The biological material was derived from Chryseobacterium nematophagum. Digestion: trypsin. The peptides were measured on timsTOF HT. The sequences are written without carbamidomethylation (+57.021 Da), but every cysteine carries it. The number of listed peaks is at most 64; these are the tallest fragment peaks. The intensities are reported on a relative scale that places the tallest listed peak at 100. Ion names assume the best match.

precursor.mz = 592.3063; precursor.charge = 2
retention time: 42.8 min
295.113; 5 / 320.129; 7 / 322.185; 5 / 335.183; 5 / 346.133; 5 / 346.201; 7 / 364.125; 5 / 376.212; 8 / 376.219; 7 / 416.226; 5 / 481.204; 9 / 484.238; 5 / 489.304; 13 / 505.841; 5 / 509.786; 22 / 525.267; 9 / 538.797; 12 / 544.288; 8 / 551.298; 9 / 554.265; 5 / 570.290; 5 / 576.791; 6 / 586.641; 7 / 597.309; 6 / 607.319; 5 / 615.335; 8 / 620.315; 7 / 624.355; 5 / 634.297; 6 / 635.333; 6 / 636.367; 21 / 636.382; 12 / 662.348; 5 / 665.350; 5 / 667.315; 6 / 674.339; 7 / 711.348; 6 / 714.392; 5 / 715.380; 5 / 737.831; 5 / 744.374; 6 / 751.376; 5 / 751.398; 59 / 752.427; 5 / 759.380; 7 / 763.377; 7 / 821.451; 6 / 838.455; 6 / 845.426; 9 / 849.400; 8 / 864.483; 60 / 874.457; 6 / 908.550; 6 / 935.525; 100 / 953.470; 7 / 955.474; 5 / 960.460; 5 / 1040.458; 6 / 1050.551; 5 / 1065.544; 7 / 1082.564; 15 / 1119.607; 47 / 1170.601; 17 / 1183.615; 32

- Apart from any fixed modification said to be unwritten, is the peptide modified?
  Yes, the peptide has oxidation on M2.

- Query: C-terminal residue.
  Lysine, i.e. K.

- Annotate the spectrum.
  y4	376.219
y5	489.304
y6	636.367
y7	751.398
y8	864.483
y9	935.525
y10	1082.564
b3	320.129
y10-NH3	1065.544
b5-CH4SO	484.238

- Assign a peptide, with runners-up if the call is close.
  TM(+15.99)ALDFLTGAK (prob. 99%)

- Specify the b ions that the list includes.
  b3.

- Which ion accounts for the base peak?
  Identity of m/z 935.525: y9 - the last 9 residues (ALDFLTGAK), charge 1+.